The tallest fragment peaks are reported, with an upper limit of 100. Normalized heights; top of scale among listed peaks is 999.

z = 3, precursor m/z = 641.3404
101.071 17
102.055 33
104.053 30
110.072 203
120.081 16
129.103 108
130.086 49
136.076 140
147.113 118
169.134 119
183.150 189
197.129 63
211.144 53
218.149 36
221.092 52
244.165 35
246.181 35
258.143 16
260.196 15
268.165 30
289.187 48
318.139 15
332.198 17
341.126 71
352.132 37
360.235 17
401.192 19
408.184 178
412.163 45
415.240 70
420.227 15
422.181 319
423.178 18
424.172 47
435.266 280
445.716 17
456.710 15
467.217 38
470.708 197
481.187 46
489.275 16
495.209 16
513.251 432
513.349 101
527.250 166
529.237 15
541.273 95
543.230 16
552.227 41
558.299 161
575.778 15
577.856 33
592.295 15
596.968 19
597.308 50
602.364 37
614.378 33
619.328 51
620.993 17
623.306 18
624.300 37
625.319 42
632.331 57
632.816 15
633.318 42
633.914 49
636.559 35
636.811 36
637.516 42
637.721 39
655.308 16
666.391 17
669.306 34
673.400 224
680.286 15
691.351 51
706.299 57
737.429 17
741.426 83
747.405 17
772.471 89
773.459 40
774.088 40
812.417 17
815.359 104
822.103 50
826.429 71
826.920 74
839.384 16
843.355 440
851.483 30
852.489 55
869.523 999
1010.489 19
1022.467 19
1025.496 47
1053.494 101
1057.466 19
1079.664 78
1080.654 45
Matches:
1) YGAHNYHPLPVALERGK (very strong)
Chemical formula: C88H132N26O23 | Error: +1.8 ppm | Explained intensity: 60% | Bond coverage: 13 of 16 | Protein match: Ornithine aminotransferase, mitochondrial (Oat, P29758) | Residues: 50-66 | Protein's organism: Mus musculus
Marked peaks: 102.055 is imm E, 110.072 is imm H, 129.103 is y1-H2O, 130.086 is y1-NH3, 136.076 is imm Y, 147.113 is y1, 169.134 is int. PV-CO, 183.150 is int. PL-CO, 197.129 is int. PV, 211.144 is int. PL, 221.092 is b2, 268.165 is int. PVA, 360.235 is y3, 422.181 is b7²⁺, 435.266 is y8²⁺, 470.708 is b8²⁺, 489.275 is y4, 527.250 is b9²⁺, 543.230 is b5, 575.778 is b10²⁺, 602.364 is y5, 625.319 is b11²⁺, 666.391 is int. PVALER, 673.400 is y6, 706.299 is b6, 747.405 is y13²⁺, 772.471 is y7, 815.359 is a7, 843.355 is b7, 852.489 is y8-NH3, 869.523 is y8, 1025.496 is a9, 1053.494 is b9, 1079.664 is y10

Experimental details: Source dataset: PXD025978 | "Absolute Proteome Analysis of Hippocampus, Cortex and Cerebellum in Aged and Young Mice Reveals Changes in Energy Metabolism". Taxon: Mus musculus. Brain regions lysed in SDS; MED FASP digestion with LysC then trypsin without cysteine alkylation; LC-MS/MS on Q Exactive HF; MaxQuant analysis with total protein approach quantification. Experimental condition: strain: C57BL/10J; extract: SDS lysate, MED FASP LysC and trypsin digest. Digest: trypsin. Note that the data were acquired on Q Exactive HF with HCD fragmentation.